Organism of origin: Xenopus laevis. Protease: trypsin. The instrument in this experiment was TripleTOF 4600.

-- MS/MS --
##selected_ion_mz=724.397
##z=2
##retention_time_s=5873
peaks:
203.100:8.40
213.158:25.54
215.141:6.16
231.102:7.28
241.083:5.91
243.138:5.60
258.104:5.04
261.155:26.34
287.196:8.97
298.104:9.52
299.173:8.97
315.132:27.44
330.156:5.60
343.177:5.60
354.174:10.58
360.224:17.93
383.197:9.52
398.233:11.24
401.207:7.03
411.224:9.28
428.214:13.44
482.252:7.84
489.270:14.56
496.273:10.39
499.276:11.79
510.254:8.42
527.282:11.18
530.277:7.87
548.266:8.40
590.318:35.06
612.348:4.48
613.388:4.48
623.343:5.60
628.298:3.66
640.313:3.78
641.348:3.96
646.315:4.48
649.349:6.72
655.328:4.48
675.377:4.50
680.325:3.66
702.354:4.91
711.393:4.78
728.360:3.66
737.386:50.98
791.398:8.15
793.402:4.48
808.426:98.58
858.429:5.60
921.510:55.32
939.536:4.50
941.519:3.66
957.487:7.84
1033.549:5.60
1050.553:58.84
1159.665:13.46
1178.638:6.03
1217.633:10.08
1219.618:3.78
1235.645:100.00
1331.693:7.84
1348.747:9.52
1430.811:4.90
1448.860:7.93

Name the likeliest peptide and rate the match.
{"VLGQEIAFTEVNK": "99%"}

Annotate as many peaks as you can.
* 213.158 = b(2)
* 261.155 = y(2)
* 299.173 = int(LGQ)
* 315.132 = int(GQE)
* 360.224 = y(3)
* 398.233 = b(4)
* 428.214 = int(LGQE)
* 489.270 = y(4)
* 510.254 = b(5)-NH3
* 527.282 = b(5)
* 590.318 = y(5)
* 623.343 = b(6)-NH3
* 711.393 = b(7)
* 737.386 = y(6)
* 791.398 = y(7)-NH3
* 808.426 = y(7)
* 921.510 = y(8)
* 941.519 = b(9)-H2O
* 1050.553 = y(9)
* 1217.633 = y(11)-H2O
* 1235.645 = y(11)
* 1331.693 = y(12)-NH3